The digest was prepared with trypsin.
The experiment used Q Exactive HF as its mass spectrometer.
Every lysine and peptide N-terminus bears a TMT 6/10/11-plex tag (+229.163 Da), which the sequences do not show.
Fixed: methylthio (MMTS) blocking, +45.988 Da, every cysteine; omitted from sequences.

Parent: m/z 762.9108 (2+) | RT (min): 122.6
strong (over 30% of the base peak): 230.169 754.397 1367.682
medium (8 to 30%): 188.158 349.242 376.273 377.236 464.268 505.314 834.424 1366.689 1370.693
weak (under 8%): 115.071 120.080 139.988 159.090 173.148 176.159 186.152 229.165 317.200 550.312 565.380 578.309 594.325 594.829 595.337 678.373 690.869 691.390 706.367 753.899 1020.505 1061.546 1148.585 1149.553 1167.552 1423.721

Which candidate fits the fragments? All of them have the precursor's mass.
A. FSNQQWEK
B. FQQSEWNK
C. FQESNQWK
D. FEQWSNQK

A - FSNQQWEK. b and y ions matched to peaks: 12 for A, 4 for B, 4 for C and 4 for D.

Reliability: secure
Marked peaks: 120.080 -> Imm-F, 159.090 -> Imm-W, 230.169 -> tag ion, 349.242 -> a(1), 376.273 -> y(1), 377.236 -> b(1), 464.268 -> b(2), 505.314 -> y(2), 550.312 -> a(3), 578.309 -> b(3), 678.373 -> a(4), 691.390 -> y(3), 706.367 -> b(4), 753.899 -> parent-H2O++, 754.397 -> parent-NH3++, 834.424 -> b(5), 1020.505 -> b(6), 1061.546 -> y(6), 1148.585 -> y(7), 1149.553 -> b(7)